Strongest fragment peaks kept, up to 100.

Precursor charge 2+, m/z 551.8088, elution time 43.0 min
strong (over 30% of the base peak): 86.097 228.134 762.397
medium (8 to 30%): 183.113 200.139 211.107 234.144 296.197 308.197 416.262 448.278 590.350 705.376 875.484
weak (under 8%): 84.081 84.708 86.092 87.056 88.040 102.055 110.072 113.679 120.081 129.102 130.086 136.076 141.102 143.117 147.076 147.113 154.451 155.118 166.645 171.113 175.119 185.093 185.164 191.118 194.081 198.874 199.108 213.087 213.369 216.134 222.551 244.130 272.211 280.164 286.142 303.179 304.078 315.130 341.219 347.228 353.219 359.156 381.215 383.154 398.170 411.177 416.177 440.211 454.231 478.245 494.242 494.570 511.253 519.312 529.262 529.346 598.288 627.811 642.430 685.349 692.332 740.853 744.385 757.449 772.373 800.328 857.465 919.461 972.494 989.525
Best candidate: LNIGDAATLSK, high, 99%
Formula: C47H83N13O17; Calculated mass: 1101.6030 Da; Intensity explained: 73%; Cleavages seen: 10 of 10; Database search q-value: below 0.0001; Neutral mass: 1101.603 Da; Order not shown by the fragments: none
Matched peaks: [(147.113, "y1+"), (234.144, "y2+"), (347.228, "y3+"), (448.278, "y4+"), (519.312, "y5+"), (590.350, "y6+"), (705.376, "y7+"), (762.397, "y8+"), (875.484, "y9+"), (989.525, "y10+"), (228.134, "b2+"), (341.219, "b3+"), (129.102, "y1-H2O+"), (130.086, "y1-NH3+"), (216.134, "y2-H2O+"), (744.385, "y8-H2O+"), (857.465, "y9-H2O+"), (972.494, "y10-NH3+"), (211.107, "b2-NH3+"), (381.215, "b4-NH3+"), (200.139, "a2+"), (143.117, "IG-CO internal"), (171.113, "IG internal"), (244.130, "AAT internal"), (286.142, "IGD internal"), (315.130, "GDAA internal"), (359.156, "DAAT internal"), (84.081, "immonium K-NH3"), (86.097, "immonium L/I"), (87.056, "immonium N"), (88.040, "immonium D")]

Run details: The sample derives from Maribacter sp. MAR_2009_72. The sample: strain: MAR_2009_72 (DSM 29384); material: cells; medium: HaHa_100V with 0.3 g/L casamino acids; treatment: galactose; dose: 2 g/L; time: harvest at OD600 0.25. Protein cleavage by trypsin. Instrument and fragmentation method: Q Exactive HF, HCD.